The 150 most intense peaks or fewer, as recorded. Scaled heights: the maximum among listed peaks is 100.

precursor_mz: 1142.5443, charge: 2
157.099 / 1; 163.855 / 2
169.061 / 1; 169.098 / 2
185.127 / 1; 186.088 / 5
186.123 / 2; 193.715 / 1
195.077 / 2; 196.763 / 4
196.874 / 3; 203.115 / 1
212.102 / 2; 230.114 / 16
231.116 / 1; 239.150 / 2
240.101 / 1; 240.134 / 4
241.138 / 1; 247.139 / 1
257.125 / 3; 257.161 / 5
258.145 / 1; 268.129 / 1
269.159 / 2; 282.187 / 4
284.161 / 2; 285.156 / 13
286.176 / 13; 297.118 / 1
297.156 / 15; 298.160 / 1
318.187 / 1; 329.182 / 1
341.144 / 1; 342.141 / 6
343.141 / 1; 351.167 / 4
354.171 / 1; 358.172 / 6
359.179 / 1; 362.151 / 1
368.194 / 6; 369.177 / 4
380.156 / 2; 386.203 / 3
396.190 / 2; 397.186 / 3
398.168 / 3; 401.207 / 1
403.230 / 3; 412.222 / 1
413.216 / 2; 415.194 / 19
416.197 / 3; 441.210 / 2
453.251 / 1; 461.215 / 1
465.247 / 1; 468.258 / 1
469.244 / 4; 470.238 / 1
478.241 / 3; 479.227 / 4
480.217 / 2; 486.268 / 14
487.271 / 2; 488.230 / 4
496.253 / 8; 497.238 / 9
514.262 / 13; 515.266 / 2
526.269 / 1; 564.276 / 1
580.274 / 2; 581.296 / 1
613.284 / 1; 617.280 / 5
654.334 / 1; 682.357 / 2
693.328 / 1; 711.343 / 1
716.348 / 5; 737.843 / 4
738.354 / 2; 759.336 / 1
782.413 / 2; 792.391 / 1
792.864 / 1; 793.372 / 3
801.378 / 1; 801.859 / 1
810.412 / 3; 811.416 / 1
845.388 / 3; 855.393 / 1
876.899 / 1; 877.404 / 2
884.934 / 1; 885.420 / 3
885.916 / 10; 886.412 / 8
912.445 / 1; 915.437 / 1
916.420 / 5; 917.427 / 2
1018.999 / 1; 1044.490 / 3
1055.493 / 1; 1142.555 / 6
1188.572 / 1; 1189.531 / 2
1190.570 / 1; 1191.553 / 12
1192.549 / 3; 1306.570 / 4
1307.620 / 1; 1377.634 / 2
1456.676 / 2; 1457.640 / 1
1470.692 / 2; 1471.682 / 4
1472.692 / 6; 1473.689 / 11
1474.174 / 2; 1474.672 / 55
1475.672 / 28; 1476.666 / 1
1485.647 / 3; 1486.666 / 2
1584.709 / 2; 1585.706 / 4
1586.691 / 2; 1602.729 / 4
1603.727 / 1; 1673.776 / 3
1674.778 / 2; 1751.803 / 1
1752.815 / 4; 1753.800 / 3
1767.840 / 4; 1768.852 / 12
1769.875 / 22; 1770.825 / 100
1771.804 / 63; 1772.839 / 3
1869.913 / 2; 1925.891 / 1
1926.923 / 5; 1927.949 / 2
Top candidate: TQQGVPAQPADFQAEVESDTR(+10)
Confidence: almost certain
Precursor error: +4.3 ppm
Share of listed intensity explained: 64%
Protein match: Receptor-type tyrosine-protein phosphatase F (PTPRF, P10586)
Location: 507-527
Neutral mass: 2283.074 Da
Peak identities: y16 1770.825; y13 1474.672; y13 iso1 1475.672; b4 415.194; b2 230.114; int. PAQ 297.156; a5 486.268; b5 514.262; int. QGV 285.156; y2 286.176; y10 1191.553; y16(2+) 885.916; b5-NH3 497.238; b5-H2O 496.253; y16(2+) iso1 886.412; b3 358.172; int. AQPA 368.194; int. QG 186.088; y6 716.348; y18 1926.923; y5 617.280; y8 916.420; y14-NH3 1585.706; y14 1602.729; y4 488.230; y11 1306.570; y16-H2O 1752.815; y13(2+) 737.843; b4-H2O 397.186; int. QQ 257.125; y15 1673.776; b8 810.412; b4-NH3 398.168; y7 845.388; b4 iso1 416.197; y9 1044.490; y10 iso1 1192.549; b5 iso1 515.266; int. PA 169.098; y15 iso1 1674.778; int. PAQPAD 580.274; b7 682.357; b2-H2O 212.102; a8 782.413; y16-NH3(2+) 877.404; y14-H2O 1584.709; int. QQGV 413.216; y13-H2O 1456.676; y17 1869.913; y12 1377.634; a5 iso1 487.271; y8 iso1 917.427; y14 iso1 1603.727; y13-NH3 1457.640; b3-NH3 341.144; y16-H2O(2+) 876.899; y1 185.127; y14-H2O(2+) 792.864; y13 iso2 1476.666; b8-H2O 792.391; y19-H2O(2+) 1018.999; int. PAQPA 465.247; y14(2+) 801.859; y3 401.207; int. PAQ iso1 298.160; b3 iso1 359.179; b8 iso1 811.416; b2 iso1 231.116; int. GV 157.099

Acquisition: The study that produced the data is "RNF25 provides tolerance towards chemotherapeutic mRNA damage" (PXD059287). This sample is of Homo sapiens origin. The sample: strain: HAP1; material: cells; dose: 5 µM; time: 4 hours; extract: diGly (ubiquitin remnant) peptide enrichment. Digestion: trypsin. The fragmentation method was HCD, and the measurements were made on Q Exactive Plus.